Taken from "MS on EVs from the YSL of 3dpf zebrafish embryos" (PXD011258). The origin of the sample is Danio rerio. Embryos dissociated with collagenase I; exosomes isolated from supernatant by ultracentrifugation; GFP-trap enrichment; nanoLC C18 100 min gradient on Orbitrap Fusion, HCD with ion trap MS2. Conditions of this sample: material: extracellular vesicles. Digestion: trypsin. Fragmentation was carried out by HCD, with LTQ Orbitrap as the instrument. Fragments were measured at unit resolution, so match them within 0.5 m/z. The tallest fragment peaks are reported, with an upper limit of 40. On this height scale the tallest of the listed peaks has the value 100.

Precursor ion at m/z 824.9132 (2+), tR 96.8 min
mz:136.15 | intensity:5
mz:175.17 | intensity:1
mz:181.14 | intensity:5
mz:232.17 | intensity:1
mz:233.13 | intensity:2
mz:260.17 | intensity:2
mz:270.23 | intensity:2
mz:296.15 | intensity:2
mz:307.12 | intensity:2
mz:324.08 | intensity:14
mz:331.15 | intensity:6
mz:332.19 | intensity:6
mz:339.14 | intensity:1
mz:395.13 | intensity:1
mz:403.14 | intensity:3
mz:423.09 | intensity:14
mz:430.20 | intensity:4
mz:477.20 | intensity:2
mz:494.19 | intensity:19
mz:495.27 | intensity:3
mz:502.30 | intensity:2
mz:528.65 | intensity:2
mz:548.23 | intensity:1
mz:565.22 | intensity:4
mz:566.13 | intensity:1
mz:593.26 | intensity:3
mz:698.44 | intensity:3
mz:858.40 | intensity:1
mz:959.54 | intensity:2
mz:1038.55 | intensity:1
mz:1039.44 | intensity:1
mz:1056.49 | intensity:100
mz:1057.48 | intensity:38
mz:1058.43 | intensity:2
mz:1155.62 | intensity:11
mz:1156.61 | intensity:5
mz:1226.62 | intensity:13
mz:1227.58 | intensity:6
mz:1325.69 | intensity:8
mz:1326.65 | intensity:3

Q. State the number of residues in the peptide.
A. Residues: 14.

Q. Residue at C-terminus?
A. R (arginine).

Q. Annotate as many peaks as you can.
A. y_9 1056.49, y_9 M+1 1057.48, b_4 494.19, b_2 324.08, b_3 423.09, y_11 1226.62, y_10 1155.62, y_12 1325.69, y_11 M+1 1227.58, y_10 M+1 1156.61, y_7++ 430.20, a_5 565.22, y_12 M+1 1326.65, y_6 698.44, b_5 593.26, b_4 M+1 495.27, a_2 296.15, b_4-NH3 477.20, y_9++ 528.65, a_3 395.13, y_9-H2O 1038.55, y_1 175.17

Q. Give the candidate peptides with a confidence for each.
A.
#1 YC[Carbamidomethyl]VAVPTC[Carbamidomethyl]PAELLR (0.99)

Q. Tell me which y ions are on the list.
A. y1, y6, y7, y9, y10, y11 and y12.